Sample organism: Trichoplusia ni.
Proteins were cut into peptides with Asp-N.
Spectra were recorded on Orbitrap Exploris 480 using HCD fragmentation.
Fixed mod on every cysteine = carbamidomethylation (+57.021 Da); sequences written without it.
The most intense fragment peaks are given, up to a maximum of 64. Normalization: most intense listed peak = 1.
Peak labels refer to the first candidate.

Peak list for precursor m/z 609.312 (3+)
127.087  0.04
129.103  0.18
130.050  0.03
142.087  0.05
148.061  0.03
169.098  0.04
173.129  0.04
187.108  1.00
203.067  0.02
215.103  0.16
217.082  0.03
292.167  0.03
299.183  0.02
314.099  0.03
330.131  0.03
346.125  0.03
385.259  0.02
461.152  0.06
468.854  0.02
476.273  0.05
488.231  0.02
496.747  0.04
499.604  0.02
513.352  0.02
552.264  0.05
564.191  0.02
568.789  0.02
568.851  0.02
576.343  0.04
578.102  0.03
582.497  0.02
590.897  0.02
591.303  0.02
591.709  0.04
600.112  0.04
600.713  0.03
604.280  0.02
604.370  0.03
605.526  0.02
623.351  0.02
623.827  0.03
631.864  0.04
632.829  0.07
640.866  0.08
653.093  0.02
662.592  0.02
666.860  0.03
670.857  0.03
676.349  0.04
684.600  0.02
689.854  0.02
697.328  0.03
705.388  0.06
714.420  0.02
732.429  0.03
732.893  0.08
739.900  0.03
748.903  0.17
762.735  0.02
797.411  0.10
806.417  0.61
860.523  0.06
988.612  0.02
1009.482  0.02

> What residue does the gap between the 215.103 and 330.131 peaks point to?
The interval measures 115.028 and matches aspartate (D), residue mass 115.027.

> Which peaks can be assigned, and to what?
148.061 [y(1)], 476.273 [y(4)], 604.370 [y(5)], 732.429 [y(6)], 860.523 [y(7)], 988.612 [y(8)], 576.343 [y(9)++], 640.866 [y(10)++], 705.388 [y(11)++], 748.903 [y(12)++], 499.604 [y(12)+++], 806.417 [y(13)++], 215.103 [b(2)], 330.131 [b(3)], 130.050 [y(1)-H2O], 714.420 [y(6)-H2O], 631.864 [y(10)-H2O++], 739.900 [y(12)-H2O++], 797.411 [y(13)-H2O++], 187.108 [a(2)], 203.067 [internal DS], 217.082 [internal SE], 292.167 [internal YK], 346.125 [internal SEE], 385.259 [internal KKQ], 461.152 [internal DSEE], 513.352 [internal KKQK]

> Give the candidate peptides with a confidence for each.
DVDSEEYKKQKKSLE (99%)